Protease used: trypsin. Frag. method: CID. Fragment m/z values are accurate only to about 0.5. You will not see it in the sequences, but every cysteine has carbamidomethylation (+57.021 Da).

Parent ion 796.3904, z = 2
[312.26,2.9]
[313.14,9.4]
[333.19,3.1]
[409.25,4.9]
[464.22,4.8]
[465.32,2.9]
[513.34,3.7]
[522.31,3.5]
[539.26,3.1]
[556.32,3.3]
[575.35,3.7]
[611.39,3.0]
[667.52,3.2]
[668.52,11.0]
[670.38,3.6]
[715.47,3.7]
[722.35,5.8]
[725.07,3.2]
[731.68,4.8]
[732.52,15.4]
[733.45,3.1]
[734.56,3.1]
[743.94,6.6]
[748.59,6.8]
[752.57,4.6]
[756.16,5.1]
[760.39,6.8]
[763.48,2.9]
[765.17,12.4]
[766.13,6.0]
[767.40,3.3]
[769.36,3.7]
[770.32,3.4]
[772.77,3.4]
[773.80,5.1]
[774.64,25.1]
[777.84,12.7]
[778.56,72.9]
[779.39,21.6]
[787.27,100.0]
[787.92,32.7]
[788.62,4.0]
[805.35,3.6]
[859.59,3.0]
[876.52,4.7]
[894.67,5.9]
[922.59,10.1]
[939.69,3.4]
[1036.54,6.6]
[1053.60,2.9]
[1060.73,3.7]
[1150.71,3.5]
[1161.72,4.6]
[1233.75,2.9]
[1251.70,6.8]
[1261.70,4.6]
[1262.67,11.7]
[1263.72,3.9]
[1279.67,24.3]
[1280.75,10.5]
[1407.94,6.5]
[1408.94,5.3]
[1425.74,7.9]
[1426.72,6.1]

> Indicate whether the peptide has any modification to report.
Yes. What should be reported: a heavy SILAC label on R1 and a heavy SILAC label on R13.

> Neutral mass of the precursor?
Subtract 1.00728 from the m/z and multiply the result by 2: 1590.766 Da.

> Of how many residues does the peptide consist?
A total of 13 residues.

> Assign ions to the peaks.
b2-18 312.26
b2-17 or y2 313.14
y4-17 539.26
y4 556.32
b5 575.35
y5 670.38
b6 722.35
y6 769.36
precursor-18^2+ 787.27
b8 922.59
b9 1036.54
b10 1150.71
y10 1161.72
a11 1251.70
b11-18 1261.70
y11 1262.67
y11 iso1 1263.72
b11 1279.67
b11 iso1 1280.75
y12 1425.74
y12 iso1 1426.72

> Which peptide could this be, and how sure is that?
R(+10)YTGSFTVNNEQR(+10)
Confidence: firm, 99%

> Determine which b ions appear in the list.
b5, b6, b8, b9, b10 and b11.

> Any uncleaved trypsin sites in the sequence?
No missed cleavages.

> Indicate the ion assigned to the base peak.
m/z 787.27 is identified as precursor-18^2+, representing the whole peptide after loss of water.